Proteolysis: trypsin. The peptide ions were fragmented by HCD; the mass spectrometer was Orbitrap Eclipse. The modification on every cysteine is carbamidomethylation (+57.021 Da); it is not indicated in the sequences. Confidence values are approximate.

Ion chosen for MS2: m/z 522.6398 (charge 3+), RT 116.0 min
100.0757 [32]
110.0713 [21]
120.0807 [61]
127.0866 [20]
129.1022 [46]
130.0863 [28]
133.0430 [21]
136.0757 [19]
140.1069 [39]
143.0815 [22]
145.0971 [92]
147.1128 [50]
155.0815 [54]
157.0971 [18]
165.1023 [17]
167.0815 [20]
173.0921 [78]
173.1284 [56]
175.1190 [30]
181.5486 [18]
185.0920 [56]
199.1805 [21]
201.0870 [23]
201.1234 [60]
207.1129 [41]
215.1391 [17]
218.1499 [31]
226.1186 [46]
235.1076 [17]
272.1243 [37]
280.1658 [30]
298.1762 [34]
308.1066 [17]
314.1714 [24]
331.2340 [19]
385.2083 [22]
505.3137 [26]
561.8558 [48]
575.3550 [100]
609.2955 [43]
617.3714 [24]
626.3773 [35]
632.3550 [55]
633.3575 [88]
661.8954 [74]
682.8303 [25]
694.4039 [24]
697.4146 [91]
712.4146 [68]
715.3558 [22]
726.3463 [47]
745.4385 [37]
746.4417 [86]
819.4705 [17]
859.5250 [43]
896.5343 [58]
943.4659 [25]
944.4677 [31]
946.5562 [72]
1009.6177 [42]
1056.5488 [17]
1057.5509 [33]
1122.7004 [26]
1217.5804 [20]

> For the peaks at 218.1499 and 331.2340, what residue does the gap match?
A gap of 113.0841 fits leucine or isoleucine (L/I), residue mass 113.0841.

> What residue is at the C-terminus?
That is lysine (K).

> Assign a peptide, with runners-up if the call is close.
ATAAELLK(prop)HPFLAK
How sure: 0.90

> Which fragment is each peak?
110.07 -> immonium H; 120.08 -> immonium F; 129.10 -> y(1)-H2O; 130.09 -> y(1)-NH3; 143.08 -> int(AA); 145.10 -> a(2); 147.11 -> y(1); 155.08 -> b(2)-H2O; 173.09 -> b(2); 201.09 -> int(AE); 201.12 -> y(2)-NH3; 218.15 -> y(2); 226.12 -> b(3)-H2O; 272.12 -> int(AAE); 314.17 -> int(AEL); 331.23 -> y(3); 385.21 -> int(AAEL); 505.31 -> y(8)²⁺; 561.86 -> y(9)²⁺; 575.36 -> y(5); 617.37 -> y(10)-H2O²⁺; 626.38 -> y(10)²⁺; 661.90 -> y(11)²⁺; 697.41 -> y(12)²⁺; 712.41 -> y(6); 896.53 -> y(7); 1009.62 -> y(8); 1122.70 -> y(9)

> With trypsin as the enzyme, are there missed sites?
No site was missed.

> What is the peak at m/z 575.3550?
The peak at m/z 575.3550 is the ion y(5), which here means the last 5 residues (PFLAK), charge 1+.

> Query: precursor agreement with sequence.
We calculate m/z 522.6398, so the error is -0.1 ppm.

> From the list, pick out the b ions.
b2.